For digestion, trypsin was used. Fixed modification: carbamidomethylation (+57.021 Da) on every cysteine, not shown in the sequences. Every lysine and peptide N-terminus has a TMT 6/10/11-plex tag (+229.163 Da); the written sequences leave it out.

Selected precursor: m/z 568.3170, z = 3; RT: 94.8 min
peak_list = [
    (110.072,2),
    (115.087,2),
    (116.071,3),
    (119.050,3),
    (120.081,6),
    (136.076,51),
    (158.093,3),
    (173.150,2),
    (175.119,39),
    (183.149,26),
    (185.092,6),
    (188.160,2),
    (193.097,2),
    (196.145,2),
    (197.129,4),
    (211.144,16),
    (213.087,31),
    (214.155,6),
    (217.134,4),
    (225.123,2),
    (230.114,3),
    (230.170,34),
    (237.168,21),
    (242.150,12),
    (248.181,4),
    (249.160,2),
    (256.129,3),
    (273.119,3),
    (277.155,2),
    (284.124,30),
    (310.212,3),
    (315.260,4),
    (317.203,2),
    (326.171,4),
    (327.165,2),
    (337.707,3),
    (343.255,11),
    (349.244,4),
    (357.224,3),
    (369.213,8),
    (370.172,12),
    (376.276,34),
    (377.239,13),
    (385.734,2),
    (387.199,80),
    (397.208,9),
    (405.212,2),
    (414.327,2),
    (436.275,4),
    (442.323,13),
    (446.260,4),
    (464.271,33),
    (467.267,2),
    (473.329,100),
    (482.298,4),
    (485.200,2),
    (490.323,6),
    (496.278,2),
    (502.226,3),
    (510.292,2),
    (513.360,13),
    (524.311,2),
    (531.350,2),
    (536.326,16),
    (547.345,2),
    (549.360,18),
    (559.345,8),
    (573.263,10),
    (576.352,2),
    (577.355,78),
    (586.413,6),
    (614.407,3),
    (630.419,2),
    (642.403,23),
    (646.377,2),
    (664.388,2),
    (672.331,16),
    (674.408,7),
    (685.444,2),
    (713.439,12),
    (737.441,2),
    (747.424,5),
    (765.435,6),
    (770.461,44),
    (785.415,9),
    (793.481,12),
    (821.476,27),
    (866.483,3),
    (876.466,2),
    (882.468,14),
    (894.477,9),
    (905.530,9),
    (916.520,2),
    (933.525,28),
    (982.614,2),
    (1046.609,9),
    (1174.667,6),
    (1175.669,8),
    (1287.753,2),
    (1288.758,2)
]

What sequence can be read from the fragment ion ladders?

The neutral mass of the precursor (m/z 568.3170, 3+) is 1701.929 Da.

Series: y; read from: C-terminus; start: water plus a proton (19.018):
y1 175.119: +156.101 = R
y3 387.199: +212.080 = a gap (could be D + P, in either order)
y4 502.226: +115.027 = D
y5 573.263: +71.037 = A
y6 672.331: +99.068 = V
y7 785.415: +113.084 = L/I
y8 882.468: +97.053 = P
Final y -> MH+: 820.47 = residues not identified by this step

b ladder, read from the N-terminal end, beginning with a proton (1.007):
b1 377.239: +376.232 = F with the terminal +229.16
b2 464.271: +87.032 = S
b3 577.355: +113.084 = L/I
b4 674.408: +97.053 = P
b5 821.476: +147.068 = F

Result: FSLPFPLVAD[212.080]R, incomplete where a mass is shown. L is written for L/I.

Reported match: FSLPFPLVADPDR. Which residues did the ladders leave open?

The gap of 212.080 is PD, calculated 212.080.
Peptide mass: 1701.929 Da (calculated).

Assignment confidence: confident, 99%
Identified fragments: [(175.119, "y1"), (387.199, "y3"), (502.226, "y4"), (573.263, "y5"), (672.331, "y6"), (785.415, "y7"), (882.468, "y8"), (377.239, "b1"), (464.271, "b2"), (577.355, "b3"), (674.408, "b4"), (821.476, "b5"), (158.093, "y1-NH3"), (273.119, "y2-NH3"), (370.172, "y3-NH3"), (485.200, "y4-NH3"), (446.260, "b2-H2O"), (559.345, "b3-H2O"), (349.244, "a1"), (436.275, "a2"), (549.360, "a3"), (793.481, "a5"), (284.124, "ADP internal"), (310.212, "PLV internal"), (496.278, "PLVAD internal"), (120.081, "imm. F"), (230.170, "tag ion")]
Probably mixed in: LVAEAGYIQLPDALLPK (4+), giving y1 376.276, b2 442.323, y2 473.329, b3 513.360, y3 586.413, b4 642.403, b5 713.439, b6 770.461, b7 933.525, y7 982.614, b8 1046.609, b9 1174.667, b10 1287.753